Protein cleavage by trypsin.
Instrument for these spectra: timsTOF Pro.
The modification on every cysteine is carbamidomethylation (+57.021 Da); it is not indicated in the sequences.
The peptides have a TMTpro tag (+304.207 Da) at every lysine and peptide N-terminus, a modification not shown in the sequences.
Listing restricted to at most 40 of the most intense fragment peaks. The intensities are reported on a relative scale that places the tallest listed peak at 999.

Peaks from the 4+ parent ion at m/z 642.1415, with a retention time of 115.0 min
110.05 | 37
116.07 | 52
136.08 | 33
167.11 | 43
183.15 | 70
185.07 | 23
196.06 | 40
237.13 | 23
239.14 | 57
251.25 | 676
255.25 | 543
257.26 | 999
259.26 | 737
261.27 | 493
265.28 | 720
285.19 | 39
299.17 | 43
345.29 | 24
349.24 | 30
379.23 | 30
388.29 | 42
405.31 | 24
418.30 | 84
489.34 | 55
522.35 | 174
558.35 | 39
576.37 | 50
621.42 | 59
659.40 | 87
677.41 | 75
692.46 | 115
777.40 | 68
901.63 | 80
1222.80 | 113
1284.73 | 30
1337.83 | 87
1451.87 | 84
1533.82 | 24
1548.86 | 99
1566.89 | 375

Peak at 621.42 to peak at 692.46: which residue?
Peak-to-peak difference 71.04; matches alanine (A), residue mass 71.04.

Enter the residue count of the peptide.
It has 16 residues.

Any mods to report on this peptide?
Modifications to report: none.

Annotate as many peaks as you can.
internal-PPIA (379.23); b1 (418.30); b2 (489.34); y2 (522.35); b3-H2O (558.35); b3 (576.37); y3 (621.42); b4-H2O (659.40); b4 (677.41); y4 (692.46); internal-KDND (777.40); b6 (1222.80); b7 (1337.83); b8 (1451.87); b9-H2O (1548.86); b9 (1566.89)

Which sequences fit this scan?
IASTLKDNDPPIAVAK [0.99]

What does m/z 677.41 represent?
m/z 677.41 is assigned as b4, that is, the first 4 residues (IAST), charge 1+.